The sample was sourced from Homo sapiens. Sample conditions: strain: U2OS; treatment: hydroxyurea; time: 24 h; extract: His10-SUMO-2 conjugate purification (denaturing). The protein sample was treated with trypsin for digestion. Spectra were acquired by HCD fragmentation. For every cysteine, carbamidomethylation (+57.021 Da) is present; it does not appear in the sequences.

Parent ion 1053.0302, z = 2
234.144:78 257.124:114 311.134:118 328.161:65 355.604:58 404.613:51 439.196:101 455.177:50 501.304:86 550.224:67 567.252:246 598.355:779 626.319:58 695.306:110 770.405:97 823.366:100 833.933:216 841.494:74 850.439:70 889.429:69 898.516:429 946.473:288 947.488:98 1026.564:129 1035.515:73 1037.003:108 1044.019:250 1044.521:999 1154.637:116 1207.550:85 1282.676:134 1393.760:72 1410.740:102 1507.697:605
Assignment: [-17.0265]-QAQQQQQQQQGSRPPGLSK
Conf.: 99%
Modifications: cyclisation to pyroglutamate on the N-terminus; Monoisotopic mass: 2104.0410 Da; Cleavages seen: 12 of 18; From protein: MAX gene-associated protein (MGA, Q8IWI9); Position in protein: 972-990; Order taken from the database: Q1-Q3, S12-R13, P15-L17, S18-K19
Peaks accounted for: 1044.521 parent-NH3++; 598.355 y6; 1507.697 b13; 898.516 y9; 1044.019 parent-H2O++; 567.252 b5; 833.933 y15++; 1282.676 y12; 1026.564 y10; 311.134 b3; 1154.637 y11; 257.124 int QQ; 695.306 b6; 1410.740 y13; 439.196 b4; 823.366 b7; 501.304 y5; 1207.550 b10; 234.144 y2; 841.494 y8; 550.224 b5-NH3; 328.161 int AQQ